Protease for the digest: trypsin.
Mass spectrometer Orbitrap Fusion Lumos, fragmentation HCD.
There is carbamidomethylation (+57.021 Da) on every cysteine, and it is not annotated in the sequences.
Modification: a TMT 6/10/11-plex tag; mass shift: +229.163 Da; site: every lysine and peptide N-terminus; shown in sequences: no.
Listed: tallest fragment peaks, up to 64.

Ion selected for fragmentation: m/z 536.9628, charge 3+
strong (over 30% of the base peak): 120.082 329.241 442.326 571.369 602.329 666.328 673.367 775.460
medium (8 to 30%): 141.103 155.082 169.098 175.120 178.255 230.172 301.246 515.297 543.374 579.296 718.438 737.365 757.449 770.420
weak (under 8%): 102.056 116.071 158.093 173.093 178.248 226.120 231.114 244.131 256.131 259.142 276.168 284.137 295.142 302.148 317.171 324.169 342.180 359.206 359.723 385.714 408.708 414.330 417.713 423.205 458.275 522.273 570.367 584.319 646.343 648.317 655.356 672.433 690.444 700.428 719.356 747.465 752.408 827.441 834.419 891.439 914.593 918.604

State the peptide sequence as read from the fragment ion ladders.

With m/z 536.9628 and charge 3+, the precursor has a neutral mass of 1607.867 Da.

y-ion ladder, read starting at the C-terminus, from H2O plus a proton (19.018):
y1 175.120: +156.102 = R
y2 276.168: +101.048 = T
y3 423.205: +147.037 = M(+15.99)
y4 522.273: +99.068 = V
y5 579.296: +57.023 = G
y6 666.328: +87.032 = S
y7 737.365: +71.037 = A
y8 834.419: +97.054 = P
y9 891.439: +57.020 = G
The gap from the last y ion to the whole peptide (MH+) is 717.43, which corresponds to a gap, not read here

Starting from a proton (1.007), the b series reads from the N-terminus:
b1 329.241: +328.234 = V with the terminal +229.16
b2 442.326: +113.085 = L/I
b3 571.369: +129.043 = E
b4 718.438: +147.069 = F
b5 775.460: +57.022 = G

The sequence assigned to this spectrum is VLEFGPASGVM[+15.9949]TR, and its computed mass is 1607.854 Da. The steps do not tell L from I, so the letters chosen there are not shown by the ladders.

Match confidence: 0.99
Annotated peaks: 102.056 E immonium, 120.082 F immonium, 141.103 int(PA-CO), 155.082 int(GP), 158.093 y_1-NH3, 169.098 int(PA), 175.120 y_1, 226.120 int(GPA), 230.172 cleaved tag, 244.131 int(SGV), 256.131 int(PAS), 259.142 y_2-NH3, 276.168 y_2, 301.246 a_1, 329.241 b_1, 359.206 y_3-CH4SO, 385.714 y_8-CH4SO^2+, 408.708 y_8-H2O^2+, 414.330 a_2, 417.713 y_8^2+, 423.205 y_3, 442.326 b_2, 458.275 y_4-CH4SO, 515.297 y_5-CH4SO, 522.273 y_4, 543.374 a_3, 571.369 b_3, 579.296 y_5, 602.329 y_6-CH4SO, 648.317 y_6-H2O, 666.328 y_6, 673.367 y_7-CH4SO, 690.444 a_4, 700.428 b_4-H2O, 718.438 b_4, 719.356 y_7-H2O, 737.365 y_7, 747.465 a_5, 757.449 b_5-H2O, 770.420 y_8-CH4SO, 775.460 b_5, 827.441 y_9-CH4SO, 834.419 y_8, 891.439 y_9